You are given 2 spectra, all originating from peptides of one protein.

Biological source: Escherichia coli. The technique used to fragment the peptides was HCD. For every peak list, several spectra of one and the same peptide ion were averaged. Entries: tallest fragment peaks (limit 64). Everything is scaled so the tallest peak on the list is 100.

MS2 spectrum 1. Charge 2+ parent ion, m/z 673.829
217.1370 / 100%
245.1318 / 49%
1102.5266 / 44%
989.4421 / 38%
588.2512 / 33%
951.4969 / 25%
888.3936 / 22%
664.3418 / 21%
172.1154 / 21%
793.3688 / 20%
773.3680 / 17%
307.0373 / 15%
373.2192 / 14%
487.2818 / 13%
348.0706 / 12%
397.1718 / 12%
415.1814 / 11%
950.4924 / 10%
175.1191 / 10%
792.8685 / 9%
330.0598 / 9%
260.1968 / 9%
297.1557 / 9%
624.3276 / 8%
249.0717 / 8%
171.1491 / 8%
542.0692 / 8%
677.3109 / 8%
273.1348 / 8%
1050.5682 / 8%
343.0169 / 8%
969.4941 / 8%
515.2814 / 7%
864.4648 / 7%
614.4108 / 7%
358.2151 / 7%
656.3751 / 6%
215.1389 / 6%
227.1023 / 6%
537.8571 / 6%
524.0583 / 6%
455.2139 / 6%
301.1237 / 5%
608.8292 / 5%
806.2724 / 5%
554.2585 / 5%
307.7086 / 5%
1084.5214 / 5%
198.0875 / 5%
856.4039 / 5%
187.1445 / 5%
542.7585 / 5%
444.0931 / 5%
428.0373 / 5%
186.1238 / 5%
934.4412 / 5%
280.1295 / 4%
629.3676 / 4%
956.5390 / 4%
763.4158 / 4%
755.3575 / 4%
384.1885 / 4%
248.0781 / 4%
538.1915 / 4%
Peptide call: MILTDGKPEIDD
Probability correct: 0.99
Fragment matches:
249.0717	y2
588.2512	y5
773.3680	y7
888.3936	y8
989.4421	y9
1102.5266	y10
245.1318	b2
358.2151	b3
755.3575	y7-H2O
1084.5214	y10-H2O
542.7585	y10-H2O^2
217.1370	a2
186.1238	int(GK)
187.1445	int(LT-CO)
215.1389	int(LT)
227.1023	int(PE)
455.2139	int(PEID)

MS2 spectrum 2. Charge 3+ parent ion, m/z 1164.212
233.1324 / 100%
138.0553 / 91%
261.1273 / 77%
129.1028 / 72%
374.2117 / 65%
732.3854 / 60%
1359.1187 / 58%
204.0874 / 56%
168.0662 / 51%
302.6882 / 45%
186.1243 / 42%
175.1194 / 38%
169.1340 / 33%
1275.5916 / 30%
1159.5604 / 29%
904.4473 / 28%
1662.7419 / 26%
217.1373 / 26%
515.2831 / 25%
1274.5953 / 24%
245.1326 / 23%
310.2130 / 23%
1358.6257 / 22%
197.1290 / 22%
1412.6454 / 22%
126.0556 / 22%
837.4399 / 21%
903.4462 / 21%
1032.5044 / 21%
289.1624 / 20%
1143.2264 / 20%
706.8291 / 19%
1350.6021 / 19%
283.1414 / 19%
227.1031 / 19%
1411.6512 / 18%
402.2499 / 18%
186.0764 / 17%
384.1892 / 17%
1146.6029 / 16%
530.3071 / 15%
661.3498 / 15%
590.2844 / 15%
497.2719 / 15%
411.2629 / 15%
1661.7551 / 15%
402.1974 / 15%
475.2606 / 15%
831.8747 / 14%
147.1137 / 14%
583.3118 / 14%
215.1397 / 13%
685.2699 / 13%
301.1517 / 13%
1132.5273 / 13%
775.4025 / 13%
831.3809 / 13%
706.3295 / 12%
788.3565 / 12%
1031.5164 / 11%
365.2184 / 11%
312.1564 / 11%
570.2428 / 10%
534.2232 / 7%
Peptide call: M[+15.9949]ILTDGKPEIDDDTGLVSYHDQQGNAMQINR
Probability correct: 0.99
Fragment matches:
175.1194	y1
289.1624	y2
402.2499	y3
530.3071	y4
661.3498	y5
732.3854	y6
903.4462	y8
1031.5164	y9
1159.5604	y10
1274.5953	y11
1411.6512	y12
706.3295	y12^2
1661.7551	y14
831.3809	y14^2
1358.6257	y24^2
261.1273	b2
374.2117	b3
475.2606	b4
590.2844	b5
775.4025	b7
197.1290	b2-CH4SO
310.2130	b3-CH4SO
411.2629	b4-CH4SO
583.3118	b6-CH4SO
233.1324	a2
301.1517	int(DGK)
402.1974	int(TDGK)
570.2428	int(PEIDD)
685.2699	int(PEIDDD)
706.8291	y12^2 13C
831.8747	y14^2 13C
1275.5916	y11 13C
1359.1187	y24^2 13C
1412.6454	y12 13C
1662.7419	y14 13C

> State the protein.
Uncharacterized lipoprotein YgdR (ygdR, P65294).

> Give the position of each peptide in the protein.
MILTDGKPEIDD (33-44), MILTDGKPEIDDDTGLVSYHDQQGNAMQINR (33-63).

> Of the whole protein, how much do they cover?
The protein has 72 residues and they cover 31 of them (43%).